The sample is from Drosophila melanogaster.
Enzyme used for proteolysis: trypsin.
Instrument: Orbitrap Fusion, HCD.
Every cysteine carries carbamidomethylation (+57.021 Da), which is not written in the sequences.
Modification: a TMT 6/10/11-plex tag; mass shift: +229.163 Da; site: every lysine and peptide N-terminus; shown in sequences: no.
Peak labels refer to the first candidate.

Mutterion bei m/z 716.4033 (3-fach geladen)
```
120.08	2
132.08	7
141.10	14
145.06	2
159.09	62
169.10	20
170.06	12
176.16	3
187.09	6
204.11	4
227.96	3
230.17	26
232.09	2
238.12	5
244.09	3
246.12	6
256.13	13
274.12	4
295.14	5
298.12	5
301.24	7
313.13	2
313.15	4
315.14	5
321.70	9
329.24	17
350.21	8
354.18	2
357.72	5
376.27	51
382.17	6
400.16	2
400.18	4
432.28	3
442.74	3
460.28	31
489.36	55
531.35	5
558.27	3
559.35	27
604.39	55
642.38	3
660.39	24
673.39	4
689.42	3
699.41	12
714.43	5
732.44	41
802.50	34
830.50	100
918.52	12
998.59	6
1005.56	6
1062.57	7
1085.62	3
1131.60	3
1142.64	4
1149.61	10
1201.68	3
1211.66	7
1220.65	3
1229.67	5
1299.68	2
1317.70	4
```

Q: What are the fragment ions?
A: 376.27 is y1 +K; 489.36 is y2 +L; 604.39 is y3 +D; 732.44 is y4 +Q; 918.52 is y5 +W; 1005.56 is y6 +S; 1062.57 is y7 +G; 1149.61 is y8 +S; 1220.65 is y9 +A; 1317.70 is y10 +P; 329.24 is b1 +V; 460.28 is b2 +M; 559.35 is b3 +V; 660.39 is b4 +T; 830.50 is b6 +GL; 998.59 is b8 +PA; 1085.62 is b9 +S; 1142.64 is b10 +G; 1229.67 is b11 +S; 714.43 is y4-18; 357.72 is y4-18^2+; 1131.60 is y8-18; 1299.68 is y10-18; 642.38 is b4-18; 699.41 is b5-18; 1211.66 is b11-18; 301.24 is a1; 432.28 is a2; 531.35 is a3; 802.50 is a6; 1201.68 is a11; 141.10 is internal PA-28; 145.06 is internal SG; 169.10 is internal PA; 232.09 is internal SGS; 238.12 is internal PAS-18; 244.09 is internal QD; 246.12 is internal SW-28; 256.13 is internal PAS; 274.12 is internal SW; 313.15 is internal PASG; 315.14 is internal WQ; 400.18 is internal PASGS; 159.09 is imm W; 230.17 is tag ion

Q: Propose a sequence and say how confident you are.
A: VMVTGLPASGSWQDLK (confidence 99%)

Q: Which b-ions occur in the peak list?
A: b1, b2, b3, b4, b6, b8, b9, b10 and b11.

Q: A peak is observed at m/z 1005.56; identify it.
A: The peak at m/z 1005.56 is the ion y6, which here means the last 6 residues (SWQDLK), charge 1+.

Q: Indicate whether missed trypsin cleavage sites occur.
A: None present.